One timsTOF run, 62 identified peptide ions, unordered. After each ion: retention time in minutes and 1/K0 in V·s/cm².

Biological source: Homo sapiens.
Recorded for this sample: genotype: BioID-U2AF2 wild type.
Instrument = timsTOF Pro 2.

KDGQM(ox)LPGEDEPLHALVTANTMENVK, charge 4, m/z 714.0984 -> 1/K0 0.958, RT 70.2 min
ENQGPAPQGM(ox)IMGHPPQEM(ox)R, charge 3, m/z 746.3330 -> 1/K0 0.948, RT 39.9 min
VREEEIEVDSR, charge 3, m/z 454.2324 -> 1/K0 0.816, RT 32.3 min
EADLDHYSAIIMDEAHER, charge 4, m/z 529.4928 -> 1/K0 0.875, RT 68.5 min
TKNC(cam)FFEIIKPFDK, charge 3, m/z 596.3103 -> 1/K0 0.903, RT 71.9 min
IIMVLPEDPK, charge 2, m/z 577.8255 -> 1/K0 0.935, RT 67.4 min
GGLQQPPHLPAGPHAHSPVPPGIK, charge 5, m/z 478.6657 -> 1/K0 0.887, RT 51.9 min
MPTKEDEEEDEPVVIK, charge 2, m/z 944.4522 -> 1/K0 1.131, RT 47.1 min
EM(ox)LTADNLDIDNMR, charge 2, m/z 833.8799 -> 1/K0 1.079, RT 65.8 min
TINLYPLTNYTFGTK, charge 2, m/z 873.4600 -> 1/K0 1.139, RT 86.1 min
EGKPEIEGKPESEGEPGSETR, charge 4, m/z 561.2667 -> 1/K0 0.894, RT 28.5 min
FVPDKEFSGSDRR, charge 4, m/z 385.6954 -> 1/K0 0.751, RT 32.2 min
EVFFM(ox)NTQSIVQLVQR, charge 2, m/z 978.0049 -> 1/K0 1.170, RT 88.1 min
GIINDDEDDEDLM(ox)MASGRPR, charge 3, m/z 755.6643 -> 1/K0 1.013, RT 57.5 min
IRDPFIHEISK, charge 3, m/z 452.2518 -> 1/K0 0.802, RT 48.8 min
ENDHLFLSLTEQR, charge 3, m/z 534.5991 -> 1/K0 0.828, RT 65.4 min
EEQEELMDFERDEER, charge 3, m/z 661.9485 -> 1/K0 0.940, RT 58.4 min
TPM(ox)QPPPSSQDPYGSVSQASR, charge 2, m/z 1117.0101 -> 1/K0 1.246, RT 44.4 min
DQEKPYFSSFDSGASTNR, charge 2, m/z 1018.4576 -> 1/K0 1.166, RT 54.7 min
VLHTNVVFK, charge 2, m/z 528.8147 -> 1/K0 0.912, RT 41.2 min
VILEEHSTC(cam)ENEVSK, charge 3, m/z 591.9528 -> 1/K0 0.871, RT 35.7 min
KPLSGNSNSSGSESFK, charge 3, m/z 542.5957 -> 1/K0 0.871, RT 29.8 min
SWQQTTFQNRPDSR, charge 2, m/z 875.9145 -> 1/K0 1.104, RT 38.7 min
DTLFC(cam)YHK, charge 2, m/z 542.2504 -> 1/K0 0.875, RT 44.0 min
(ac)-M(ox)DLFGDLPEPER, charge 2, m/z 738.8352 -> 1/K0 1.027, RT 87.0 min
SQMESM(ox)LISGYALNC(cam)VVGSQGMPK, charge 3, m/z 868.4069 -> 1/K0 1.117, RT 85.3 min
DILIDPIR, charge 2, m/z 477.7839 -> 1/K0 0.856, RT 72.1 min
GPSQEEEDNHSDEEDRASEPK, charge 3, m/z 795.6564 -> 1/K0 0.987, RT 22.0 min
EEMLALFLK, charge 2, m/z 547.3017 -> 1/K0 0.905, RT 87.1 min
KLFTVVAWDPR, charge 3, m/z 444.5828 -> 1/K0 0.764, RT 69.1 min
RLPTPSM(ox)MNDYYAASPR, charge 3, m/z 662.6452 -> 1/K0 0.942, RT 55.9 min
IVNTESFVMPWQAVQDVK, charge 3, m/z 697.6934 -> 1/K0 0.976, RT 91.0 min
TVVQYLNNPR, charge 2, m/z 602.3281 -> 1/K0 0.959, RT 49.1 min
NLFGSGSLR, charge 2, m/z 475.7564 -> 1/K0 0.839, RT 54.0 min
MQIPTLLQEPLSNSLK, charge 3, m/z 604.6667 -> 1/K0 0.931, RT 89.3 min
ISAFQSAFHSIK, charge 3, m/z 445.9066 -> 1/K0 0.786, RT 57.3 min
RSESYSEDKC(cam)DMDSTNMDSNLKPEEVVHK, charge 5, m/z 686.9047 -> 1/K0 0.943, RT 46.5 min
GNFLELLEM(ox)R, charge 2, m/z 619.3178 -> 1/K0 0.928, RT 85.3 min
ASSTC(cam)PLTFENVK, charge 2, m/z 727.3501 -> 1/K0 1.018, RT 56.5 min
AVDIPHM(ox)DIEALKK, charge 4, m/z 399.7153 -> 1/K0 0.758, RT 50.5 min
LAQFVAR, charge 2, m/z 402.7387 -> 1/K0 0.786, RT 40.3 min
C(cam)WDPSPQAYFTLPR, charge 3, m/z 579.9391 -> 1/K0 0.911, RT 82.3 min
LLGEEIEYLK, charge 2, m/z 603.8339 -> 1/K0 0.956, RT 70.7 min
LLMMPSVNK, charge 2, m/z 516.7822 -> 1/K0 0.874, RT 61.1 min
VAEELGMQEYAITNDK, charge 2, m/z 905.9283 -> 1/K0 1.127, RT 62.9 min
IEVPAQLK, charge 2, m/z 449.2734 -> 1/K0 0.862, RT 51.9 min
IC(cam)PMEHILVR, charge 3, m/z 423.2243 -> 1/K0 0.771, RT 56.8 min
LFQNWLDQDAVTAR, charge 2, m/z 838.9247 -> 1/K0 1.086, RT 78.4 min
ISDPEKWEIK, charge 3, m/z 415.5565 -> 1/K0 0.779, RT 48.7 min
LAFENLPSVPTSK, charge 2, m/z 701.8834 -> 1/K0 1.010, RT 69.6 min
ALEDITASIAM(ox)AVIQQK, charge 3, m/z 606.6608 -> 1/K0 0.895, RT 93.7 min
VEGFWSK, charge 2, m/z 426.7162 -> 1/K0 0.792, RT 50.3 min
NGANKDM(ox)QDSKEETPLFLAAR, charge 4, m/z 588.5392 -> 1/K0 0.878, RT 51.5 min
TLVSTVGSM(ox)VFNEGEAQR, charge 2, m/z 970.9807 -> 1/K0 1.159, RT 69.2 min
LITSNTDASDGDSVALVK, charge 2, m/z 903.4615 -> 1/K0 1.133, RT 58.4 min
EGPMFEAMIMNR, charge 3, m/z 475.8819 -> 1/K0 0.801, RT 77.5 min
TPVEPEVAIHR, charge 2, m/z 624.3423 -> 1/K0 0.978, RT 41.8 min
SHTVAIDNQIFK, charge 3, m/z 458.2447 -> 1/K0 0.767, RT 52.5 min
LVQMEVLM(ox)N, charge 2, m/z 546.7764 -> 1/K0 0.884, RT 67.1 min
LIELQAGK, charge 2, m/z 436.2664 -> 1/K0 0.815, RT 56.3 min
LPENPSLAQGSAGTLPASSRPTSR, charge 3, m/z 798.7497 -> 1/K0 1.110, RT 52.5 min
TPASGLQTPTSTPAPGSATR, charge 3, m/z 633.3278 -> 1/K0 0.951, RT 46.6 min